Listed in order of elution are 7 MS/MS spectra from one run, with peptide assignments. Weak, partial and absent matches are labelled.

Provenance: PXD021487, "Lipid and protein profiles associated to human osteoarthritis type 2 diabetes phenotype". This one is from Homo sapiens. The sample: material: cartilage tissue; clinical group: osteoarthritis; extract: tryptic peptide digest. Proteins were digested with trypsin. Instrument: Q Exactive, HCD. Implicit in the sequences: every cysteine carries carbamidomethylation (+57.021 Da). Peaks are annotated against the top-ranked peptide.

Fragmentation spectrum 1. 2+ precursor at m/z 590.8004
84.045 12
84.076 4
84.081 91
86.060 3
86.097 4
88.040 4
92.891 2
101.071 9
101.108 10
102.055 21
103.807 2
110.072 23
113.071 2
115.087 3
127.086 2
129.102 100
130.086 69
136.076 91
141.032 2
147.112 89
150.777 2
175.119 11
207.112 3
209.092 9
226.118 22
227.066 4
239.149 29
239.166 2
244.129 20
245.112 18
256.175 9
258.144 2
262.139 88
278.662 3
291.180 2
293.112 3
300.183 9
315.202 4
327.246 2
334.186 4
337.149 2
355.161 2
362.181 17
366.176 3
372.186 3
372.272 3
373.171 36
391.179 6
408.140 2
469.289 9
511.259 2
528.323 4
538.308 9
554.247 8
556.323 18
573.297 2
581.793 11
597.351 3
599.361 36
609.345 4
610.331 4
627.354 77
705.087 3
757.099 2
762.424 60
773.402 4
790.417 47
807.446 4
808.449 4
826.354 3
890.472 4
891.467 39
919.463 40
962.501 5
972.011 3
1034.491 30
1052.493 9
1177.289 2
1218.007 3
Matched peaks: 84.081 is immonium K-NH3, 88.040 is immonium D, 101.108 is immonium K, 129.102 is y1-H2O, 130.086 is y1-NH3, 136.076 is immonium Y, 147.112 is y1, 239.149 is b2-NH3, 244.129 is y2-H2O, 245.112 is y2-NH3, 256.175 is b2, 262.139 is y2, 278.662 is b5++, 293.112 is internal YQ[+0.9840], 327.246 is a3, 372.186 is internal VNSA, 373.171 is y3-H2O, 391.179 is y3, 408.140 is internal YQ[+0.9840]D, 469.289 is b4, 528.323 is a5, 538.308 is b5-H2O, 554.247 is y4, 556.323 is b5, 581.793 is p-H2O++, 599.361 is a6, 609.345 is b6-H2O, 610.331 is b6-NH3, 627.354 is b6, 762.424 is a7, 773.402 is b7-NH3, 790.417 is b7, 826.354 is y7, 891.467 is a8, 919.463 is b8, 1034.491 is b9
Candidates, best first:
* VRVNSAYQ[+0.9840]DK [near certain]
Mods: deamidation on Q8; Explained intensity: 82%

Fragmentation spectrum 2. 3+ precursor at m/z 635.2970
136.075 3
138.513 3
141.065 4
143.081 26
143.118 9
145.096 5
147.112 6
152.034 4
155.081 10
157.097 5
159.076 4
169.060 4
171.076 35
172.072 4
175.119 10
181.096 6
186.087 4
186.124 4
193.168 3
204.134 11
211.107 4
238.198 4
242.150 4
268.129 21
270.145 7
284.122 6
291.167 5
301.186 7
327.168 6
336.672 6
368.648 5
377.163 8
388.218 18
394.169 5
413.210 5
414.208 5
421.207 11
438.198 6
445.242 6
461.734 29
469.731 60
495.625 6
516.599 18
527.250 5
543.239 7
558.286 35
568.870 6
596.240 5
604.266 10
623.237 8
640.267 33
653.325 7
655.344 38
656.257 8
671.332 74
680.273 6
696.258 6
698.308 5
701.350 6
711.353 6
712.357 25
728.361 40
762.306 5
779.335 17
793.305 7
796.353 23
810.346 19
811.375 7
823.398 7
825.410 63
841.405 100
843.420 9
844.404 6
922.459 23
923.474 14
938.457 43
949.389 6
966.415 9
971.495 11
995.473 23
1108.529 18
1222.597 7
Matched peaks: 143.081 is internal P[+15.9949]G-CO, 147.112 is y1, 155.081 is internal GP, 157.097 is b2, 171.076 is internal P[+15.9949]G, 172.072 is internal NG, 186.124 is y2-H2O, 204.134 is y2, 211.107 is internal PP[+15.9949], 268.129 is internal GPP[+15.9949], 284.122 is internal P[+15.9949]GP[+15.9949], 291.167 is y3, 327.168 is y7-H2O++, 388.218 is y4, 421.207 is y9++, 438.198 is internal P[+15.9949]GPP[+15.9949]G, 445.242 is y5, 469.731 is y10++, 558.286 is y6, 653.325 is y7-H2O, 671.332 is y7, 728.361 is y8, 779.335 is b9-NH3, 796.353 is b9, 823.398 is y9-H2O, 841.405 is y9, 938.457 is y10, 949.389 is b11-NH3, 966.415 is b11, 995.473 is y11, 1108.529 is y12
Candidates, best first:
* VGPP[+15.9949]GSNGNP[+15.9949]GPP[+15.9949]GP[+15.9949]P[+15.9949]GPSGK [toss-up]
* VGP[+15.9949]PGSNGNP[+15.9949]GPP[+15.9949]GP[+15.9949]P[+15.9949]GPSGK [long shot]
Positional isomers that this scan does not fully resolve.

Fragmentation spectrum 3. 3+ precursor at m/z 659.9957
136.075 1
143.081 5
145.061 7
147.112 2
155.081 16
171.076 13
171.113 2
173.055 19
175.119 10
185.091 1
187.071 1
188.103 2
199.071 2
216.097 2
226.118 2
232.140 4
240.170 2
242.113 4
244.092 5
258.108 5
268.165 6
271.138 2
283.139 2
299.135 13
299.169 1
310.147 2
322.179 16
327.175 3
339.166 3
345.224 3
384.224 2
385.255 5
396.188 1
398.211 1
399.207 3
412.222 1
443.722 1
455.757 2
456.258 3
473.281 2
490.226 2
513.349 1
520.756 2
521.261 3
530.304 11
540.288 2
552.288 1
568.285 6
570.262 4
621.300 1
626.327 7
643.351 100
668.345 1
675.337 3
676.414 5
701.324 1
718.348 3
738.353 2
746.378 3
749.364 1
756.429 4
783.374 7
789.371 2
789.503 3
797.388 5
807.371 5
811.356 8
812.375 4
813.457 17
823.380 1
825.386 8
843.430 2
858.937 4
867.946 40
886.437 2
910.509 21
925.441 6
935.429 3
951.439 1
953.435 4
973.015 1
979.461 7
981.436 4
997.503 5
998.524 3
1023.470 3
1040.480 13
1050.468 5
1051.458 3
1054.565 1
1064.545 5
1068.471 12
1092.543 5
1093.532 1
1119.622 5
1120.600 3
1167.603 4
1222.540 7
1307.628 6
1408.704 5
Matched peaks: 143.081 is internal P[+15.9949]G-CO, 145.061 is a2, 155.081 is internal PG, 171.076 is internal P[+15.9949]G, 171.113 is internal GL, 173.055 is b2, 175.119 is y1, 185.091 is internal AP[+15.9949], 216.097 is a3, 232.140 is y2, 242.113 is internal GAP[+15.9949], 244.092 is b3, 258.108 is internal P[+15.9949]GS, 268.165 is internal PGL, 299.135 is internal P[+15.9949]GQ, 299.169 is internal GQI, 322.179 is y6++, 327.175 is internal P[+15.9949]GR, 345.224 is y3, 398.211 is internal AP[+15.9949]GR, 455.757 is y9++, 456.258 is y4-NH3, 473.281 is y4, 530.304 is y5, 568.285 is internal P[+15.9949]GRP[+15.9949]GA, 570.262 is b6, 626.327 is y6-NH3, 643.351 is y6, 756.429 is y7, 813.457 is y8, 858.937 is y18-H2O++, 867.946 is y18++, 910.509 is y9, 953.435 is a11, 981.436 is b11, 1040.480 is a12, 1054.565 is y11, 1068.471 is b12, 1167.603 is y12, 1222.540 is b14, 1408.704 is y15
Candidates, best first:
* DGAP[+15.9949]GRP[+15.9949]GAP[+15.9949]GSPGLP[+15.9949]GQIGR [likely]

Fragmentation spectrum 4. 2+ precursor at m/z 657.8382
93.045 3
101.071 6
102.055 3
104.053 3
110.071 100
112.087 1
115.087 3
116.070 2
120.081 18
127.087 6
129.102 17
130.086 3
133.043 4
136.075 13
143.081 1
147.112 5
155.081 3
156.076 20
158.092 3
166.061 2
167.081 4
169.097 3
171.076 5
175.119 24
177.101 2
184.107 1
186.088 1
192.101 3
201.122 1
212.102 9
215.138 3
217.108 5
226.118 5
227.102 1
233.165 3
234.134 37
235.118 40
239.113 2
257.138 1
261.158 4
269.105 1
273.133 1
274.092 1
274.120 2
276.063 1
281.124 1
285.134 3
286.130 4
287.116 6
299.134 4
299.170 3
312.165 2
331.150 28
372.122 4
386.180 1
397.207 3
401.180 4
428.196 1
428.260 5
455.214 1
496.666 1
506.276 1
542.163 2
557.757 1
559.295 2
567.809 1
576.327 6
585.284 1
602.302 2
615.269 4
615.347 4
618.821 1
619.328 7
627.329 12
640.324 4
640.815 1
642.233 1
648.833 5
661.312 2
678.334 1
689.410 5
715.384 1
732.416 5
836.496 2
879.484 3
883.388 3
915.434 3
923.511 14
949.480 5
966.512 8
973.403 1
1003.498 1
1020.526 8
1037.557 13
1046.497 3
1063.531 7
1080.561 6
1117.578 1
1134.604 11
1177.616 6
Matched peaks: 110.071 is immonium H, 112.087 is immonium R-NH3, 120.081 is immonium F, 133.043 is immonium C(cam), 158.092 is y1-NH3, 175.119 is y1, 184.107 is internal PN-CO, 212.102 is internal PN, 217.108 is b2-H2O, 233.165 is internal FI-CO, 235.118 is b2, 261.158 is internal FI, 274.120 is internal IC, 281.124 is internal PNS-H2O, 299.134 is internal PNS, 331.150 is b3-H2O, 602.302 is y4-NH3, 619.328 is y4, 648.833 is p-H2O++, 678.334 is b6-H2O, 715.384 is y5-NH3, 732.416 is y5, 879.484 is y6, 966.512 is y7, 1063.531 is y8-NH3, 1080.561 is y8, 1177.616 is y9
Candidates, best first:
* HPNSFICLK[+43.0058]R [very likely]
Mods: carbamylation on K9; Explained intensity: 49%

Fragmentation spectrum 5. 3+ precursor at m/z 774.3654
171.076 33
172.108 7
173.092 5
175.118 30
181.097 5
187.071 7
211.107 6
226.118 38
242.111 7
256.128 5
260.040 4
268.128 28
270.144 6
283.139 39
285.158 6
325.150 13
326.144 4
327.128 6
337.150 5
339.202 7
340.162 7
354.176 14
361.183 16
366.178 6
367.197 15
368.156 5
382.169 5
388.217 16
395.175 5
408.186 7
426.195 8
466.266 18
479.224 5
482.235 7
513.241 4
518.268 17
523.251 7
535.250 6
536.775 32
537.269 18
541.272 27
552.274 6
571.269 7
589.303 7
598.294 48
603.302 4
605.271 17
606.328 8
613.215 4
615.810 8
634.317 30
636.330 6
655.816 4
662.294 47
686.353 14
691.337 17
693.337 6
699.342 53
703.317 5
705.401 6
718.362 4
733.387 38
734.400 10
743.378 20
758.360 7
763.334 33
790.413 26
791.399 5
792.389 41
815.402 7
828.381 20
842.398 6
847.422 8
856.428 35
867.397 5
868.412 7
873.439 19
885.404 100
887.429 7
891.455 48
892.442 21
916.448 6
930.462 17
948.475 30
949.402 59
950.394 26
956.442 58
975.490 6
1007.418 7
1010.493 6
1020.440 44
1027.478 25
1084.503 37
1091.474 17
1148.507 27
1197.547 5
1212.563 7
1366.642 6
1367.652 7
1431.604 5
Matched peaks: 175.118 is y1, 181.097 is y3++, 256.128 is b3, 268.128 is internal GPP[+15.9949], 270.144 is internal P[+15.9949]GV, 283.139 is internal GPQ, 325.150 is internal GPP[+15.9949]G, 340.162 is internal GPQG, 354.176 is internal PQGA, 361.183 is y3, 367.197 is internal PP[+15.9949]GV, 382.169 is y7++, 408.186 is b5-H2O, 426.195 is b5, 466.266 is internal PP[+15.9949]GVV, 482.235 is internal PQGAAG, 523.251 is b6, 535.250 is internal PP[+15.9949]GPP[+15.9949]G, 537.269 is internal P[+15.9949]GPP[+15.9949]GV, 541.272 is y5-CH4SO, 598.294 is y6-CH4SO, 605.271 is y5, 662.294 is y6, 699.342 is y7-CH4SO, 763.334 is y7, 792.389 is b9, 828.381 is y8-CH4SO, 873.439 is b10-H2O, 885.404 is y9-CH4SO, 891.455 is b10, 930.462 is b11-H2O, 948.475 is b11, 949.402 is y9, 956.442 is y10-CH4SO, 1020.440 is y10, 1027.478 is y11-CH4SO, 1084.503 is y12-CH4SO, 1091.474 is y11, 1148.507 is y12, 1212.563 is y13-CH4SO
Candidates, best first:
* TGPP[+15.9949]GPP[+15.9949]GVVGPQGAAGETGPM[+15.9949]GER [toss-up]
* TGPP[+15.9949]GPP[+15.9949]GVVGPQGAAGETGP[+15.9949]MGER [long shot]
Positional isomers that this scan does not fully resolve.

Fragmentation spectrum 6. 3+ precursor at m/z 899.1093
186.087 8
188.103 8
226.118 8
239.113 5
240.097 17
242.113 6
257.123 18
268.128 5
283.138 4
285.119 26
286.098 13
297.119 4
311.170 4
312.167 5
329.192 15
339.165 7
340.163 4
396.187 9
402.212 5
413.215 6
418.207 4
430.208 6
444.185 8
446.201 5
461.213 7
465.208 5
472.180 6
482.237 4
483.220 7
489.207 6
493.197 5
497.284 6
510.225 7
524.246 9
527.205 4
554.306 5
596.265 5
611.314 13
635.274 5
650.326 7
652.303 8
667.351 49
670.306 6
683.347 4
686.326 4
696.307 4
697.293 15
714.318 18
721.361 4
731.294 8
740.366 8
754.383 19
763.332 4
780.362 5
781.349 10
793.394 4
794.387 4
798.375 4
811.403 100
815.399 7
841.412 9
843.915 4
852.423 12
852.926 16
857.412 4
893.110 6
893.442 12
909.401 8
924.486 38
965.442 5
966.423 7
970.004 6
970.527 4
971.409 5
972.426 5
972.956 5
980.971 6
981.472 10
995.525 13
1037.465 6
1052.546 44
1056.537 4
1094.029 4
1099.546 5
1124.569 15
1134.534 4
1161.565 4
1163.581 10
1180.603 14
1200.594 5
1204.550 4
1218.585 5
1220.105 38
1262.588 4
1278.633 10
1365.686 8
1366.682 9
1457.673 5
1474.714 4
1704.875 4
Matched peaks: 186.087 is b2, 226.118 is internal GPA, 239.113 is b3-H2O, 240.097 is b3-NH3, 242.113 is internal GAP[+15.9949], 257.123 is b3, 268.128 is internal GPP[+15.9949], 283.138 is internal GPAG, 311.170 is internal GPVG, 312.167 is y3-NH3, 329.192 is y3, 611.314 is y13++, 683.347 is y7, 740.366 is y8, 841.412 is y9, 893.110 is p-H2O+++, 893.442 is p-NH3+++, 970.004 is y21++, 1099.546 is y24++, 1124.569 is y12, 1163.581 is y26++, 1220.105 is y27++, 1278.633 is y14, 1457.673 is b17-NH3, 1474.714 is b17
Candidates, best first:
* QGAP[+15.9949]GASGDRGPPGPVGPP[+15.9949]GLTGPAGEPGR [long shot]

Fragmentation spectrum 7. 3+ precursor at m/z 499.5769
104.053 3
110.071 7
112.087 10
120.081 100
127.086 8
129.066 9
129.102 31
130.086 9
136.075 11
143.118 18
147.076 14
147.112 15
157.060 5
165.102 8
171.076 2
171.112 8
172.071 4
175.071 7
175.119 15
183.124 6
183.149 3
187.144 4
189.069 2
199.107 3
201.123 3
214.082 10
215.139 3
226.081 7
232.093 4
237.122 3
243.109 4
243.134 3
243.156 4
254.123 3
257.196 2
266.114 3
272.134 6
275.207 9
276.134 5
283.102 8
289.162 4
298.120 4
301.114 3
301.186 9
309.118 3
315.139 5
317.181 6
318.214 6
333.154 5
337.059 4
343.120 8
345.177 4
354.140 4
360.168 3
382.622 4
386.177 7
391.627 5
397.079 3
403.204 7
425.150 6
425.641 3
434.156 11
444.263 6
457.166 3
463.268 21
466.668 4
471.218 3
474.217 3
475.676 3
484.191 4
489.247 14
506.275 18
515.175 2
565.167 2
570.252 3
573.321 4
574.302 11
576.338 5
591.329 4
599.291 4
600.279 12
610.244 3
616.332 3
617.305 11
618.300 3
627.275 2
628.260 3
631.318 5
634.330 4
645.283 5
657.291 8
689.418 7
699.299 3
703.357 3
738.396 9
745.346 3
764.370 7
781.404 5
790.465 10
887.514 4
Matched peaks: 104.053 is immonium M, 120.081 is immonium F, 129.102 is y1-H2O, 130.086 is y1-NH3, 147.076 is a2, 147.112 is y1, 157.060 is b2-H2O, 175.071 is b2, 214.082 is b3-H2O, 232.093 is b3, 243.109 is internal NGA, 276.134 is internal GAF, 283.102 is internal ENG-H2O, 301.114 is internal ENG, 301.186 is y2-NH3, 317.181 is a4, 318.214 is y2, 333.154 is internal FQG, 345.177 is b4, 360.168 is internal GMK[+43.0058], 474.217 is b5, 489.247 is y4-NH3, 506.275 is y4, 570.252 is b6-H2O, 617.305 is y5-NH3, 627.275 is b7-H2O, 628.260 is b7-NH3, 634.330 is y5, 645.283 is b7, 699.299 is b8-NH3, 764.370 is y6-NH3, 781.404 is y6
Candidates, best first:
* SSGIENGAFQGMK[+43.0058]K [very likely]
Mods: carbamylation on K13; Explained intensity: 46%